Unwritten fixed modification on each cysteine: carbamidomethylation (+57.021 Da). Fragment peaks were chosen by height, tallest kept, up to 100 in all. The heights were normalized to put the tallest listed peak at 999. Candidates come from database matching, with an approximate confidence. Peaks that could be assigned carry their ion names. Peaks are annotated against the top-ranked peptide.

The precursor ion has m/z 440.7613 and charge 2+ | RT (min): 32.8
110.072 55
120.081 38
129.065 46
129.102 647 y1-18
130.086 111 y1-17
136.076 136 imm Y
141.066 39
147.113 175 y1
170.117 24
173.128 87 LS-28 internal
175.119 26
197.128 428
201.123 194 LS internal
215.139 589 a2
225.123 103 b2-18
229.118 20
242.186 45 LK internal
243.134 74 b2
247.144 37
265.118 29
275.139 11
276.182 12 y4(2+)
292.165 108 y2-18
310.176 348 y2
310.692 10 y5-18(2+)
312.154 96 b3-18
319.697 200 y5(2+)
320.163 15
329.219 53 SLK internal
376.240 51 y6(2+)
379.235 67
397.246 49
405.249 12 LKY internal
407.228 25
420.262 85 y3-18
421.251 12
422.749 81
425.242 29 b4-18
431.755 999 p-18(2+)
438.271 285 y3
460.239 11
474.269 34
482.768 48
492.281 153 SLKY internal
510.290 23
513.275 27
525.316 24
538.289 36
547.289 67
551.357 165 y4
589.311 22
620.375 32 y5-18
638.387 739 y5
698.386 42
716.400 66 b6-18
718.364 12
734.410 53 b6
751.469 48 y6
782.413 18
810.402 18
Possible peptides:
  ELSLKYK - 99%
Modified residues: none | Calculated monoisotopic mass: 879.5066 Da | Measured neutral mass: 879.508 Da

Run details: Taxonomy: Homo sapiens. Digestion: trypsin. Fragmentation method: HCD.